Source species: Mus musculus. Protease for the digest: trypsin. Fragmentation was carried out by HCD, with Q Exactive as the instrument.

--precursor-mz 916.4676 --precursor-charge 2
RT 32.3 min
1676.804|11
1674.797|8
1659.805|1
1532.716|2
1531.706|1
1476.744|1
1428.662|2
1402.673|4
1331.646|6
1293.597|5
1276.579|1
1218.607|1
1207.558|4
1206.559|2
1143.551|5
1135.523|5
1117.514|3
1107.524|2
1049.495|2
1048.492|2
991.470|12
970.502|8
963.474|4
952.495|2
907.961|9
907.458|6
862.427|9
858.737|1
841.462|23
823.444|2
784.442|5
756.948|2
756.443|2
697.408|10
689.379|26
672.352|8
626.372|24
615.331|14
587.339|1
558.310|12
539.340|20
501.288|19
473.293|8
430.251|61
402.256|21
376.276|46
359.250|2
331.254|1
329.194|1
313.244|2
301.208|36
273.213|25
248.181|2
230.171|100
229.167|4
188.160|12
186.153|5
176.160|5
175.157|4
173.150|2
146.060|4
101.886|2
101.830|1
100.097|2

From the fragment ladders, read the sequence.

Precursor m/z 916.4676 at 2+ works out to 1830.921 Da neutral mass.

Starting from water plus a proton (19.018), the y series reads from the C-terminus:
y1 376.276: +357.258 = K(+229.16)
y2 539.340: +163.064 = Y
y3 626.372: +87.032 = S
y4 697.408: +71.036 = A
y5 784.442: +87.034 = S
y6 841.462: +57.020 = G
y7 970.502: +129.040 = E
y? 1331.646: +361.144 = an unread stretch
y? 1402.673: +71.027 = A
From: last y ion; to: whole peptide (MH+); difference: 429.25 = perhaps A + E, after taking off the terminal +229.16 (order unknown)

b ions, from the N-terminus, starting at a proton (1.007):
b1 301.208: +300.201 = A with the terminal +229.16
b2 430.251: +129.043 = E
b3 501.288: +71.037 = A
b4 558.310: +57.022 = G
b5 615.331: +57.021 = G
b6 672.352: +57.021 = G
b7 862.427: +190.075 = W(+3.99)
b8 991.470: +129.043 = E
b9 1048.492: +57.022 = G
b10 1135.523: +87.031 = S
b11 1206.559: +71.036 = A
b12 1293.597: +87.038 = S
The last b ion falls 520.32 short of MH+ minus water, which corresponds to perhaps K(+229.16) + Y (order unknown)

The peptide assignment is (+229.16)-AEAGGGW(+3.99)EGSASYK(+229.16), for which the calculated mass is 1830.915 Da.

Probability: 90%
Annotation: 230.171 intact tag, 273.213 a1, 301.208 b1, 359.250 y1-NH3, 376.276 y1, 402.256 a2, 430.251 b2, 473.293 a3, 501.288 b3, 539.340 y2, 558.310 b4, 587.339 a5, 615.331 b5, 626.372 y3, 672.352 b6, 697.408 y4, 784.442 y5, 841.462 y6, 862.427 b7, 907.458 precursor-H2O++, 907.961 precursor-NH3++, 952.495 y7-H2O, 963.474 a8, 970.502 y7, 991.470 b8, 1048.492 b9, 1049.495 b9 isotope, 1107.524 a10, 1117.514 b10-H2O, 1135.523 b10, 1143.551 y8-NH3, 1206.559 b11, 1293.597 b12, 1331.646 y11, 1402.673 y12